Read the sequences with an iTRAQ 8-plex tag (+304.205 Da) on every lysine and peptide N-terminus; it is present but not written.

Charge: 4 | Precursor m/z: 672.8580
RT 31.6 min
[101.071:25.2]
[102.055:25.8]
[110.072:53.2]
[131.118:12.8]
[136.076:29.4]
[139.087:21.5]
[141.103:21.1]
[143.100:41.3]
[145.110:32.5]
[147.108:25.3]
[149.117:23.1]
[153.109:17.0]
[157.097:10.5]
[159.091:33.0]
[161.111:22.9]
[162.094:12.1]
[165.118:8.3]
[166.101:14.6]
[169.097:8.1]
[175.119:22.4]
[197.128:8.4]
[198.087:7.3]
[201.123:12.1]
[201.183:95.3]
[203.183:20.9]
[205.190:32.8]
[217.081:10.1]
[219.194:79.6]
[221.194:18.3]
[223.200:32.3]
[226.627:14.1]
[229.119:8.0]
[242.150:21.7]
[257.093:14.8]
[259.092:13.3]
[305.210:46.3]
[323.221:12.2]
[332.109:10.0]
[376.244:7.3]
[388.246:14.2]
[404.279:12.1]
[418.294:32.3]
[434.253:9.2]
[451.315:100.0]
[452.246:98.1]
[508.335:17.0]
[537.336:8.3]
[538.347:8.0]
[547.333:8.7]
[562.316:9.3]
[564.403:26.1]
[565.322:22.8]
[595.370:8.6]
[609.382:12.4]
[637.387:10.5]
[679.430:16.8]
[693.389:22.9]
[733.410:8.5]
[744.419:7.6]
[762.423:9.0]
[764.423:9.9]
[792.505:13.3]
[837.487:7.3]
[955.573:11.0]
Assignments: {"imm(Q)": 101.07, "imm(E)": 102.06, "imm(H)": 110.07, "imm(Y)": 136.08, "intact tag": 305.21, "int SED": 332.11, "y4-NH3^2+": 388.25, "y1": 451.32, "b1": 452.25, "a2": 537.34, "y2": 564.40, "b2": 565.32, "y3": 679.43, "b3": 693.39, "b4": 764.42, "y4": 792.51, "y5": 955.57}
Interpretation: M[Oxidation]LQASEDLLM[Oxidation]QHYIDLK
Confidence: near certain, 99%
Modified residues: oxidation on M1 and oxidation on M10
Monoisotopic mass: 2687.4124 Da
Precursor error: -3.5 ppm
Explained intensity: 37%
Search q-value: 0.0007
Observed mass: 2687.403 Da

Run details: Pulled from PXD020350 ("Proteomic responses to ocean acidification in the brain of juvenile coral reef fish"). Sample species: Acanthochromis polyacanthus. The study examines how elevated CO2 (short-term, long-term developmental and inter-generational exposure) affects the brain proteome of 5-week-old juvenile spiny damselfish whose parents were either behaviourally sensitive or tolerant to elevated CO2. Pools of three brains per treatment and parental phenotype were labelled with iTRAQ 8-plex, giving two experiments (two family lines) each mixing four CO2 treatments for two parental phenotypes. Sample details: material: whole brain; time: juvenile, 5 weeks old; extract: protein, tryptic peptides, SCX fractionated; mixed channels: control and elevated CO2 (short-term, long-term, inter-generational) for sensitive and tolerant parental phenotypes. Proteins were cut into peptides with trypsin. MS used: Q Exactive HF.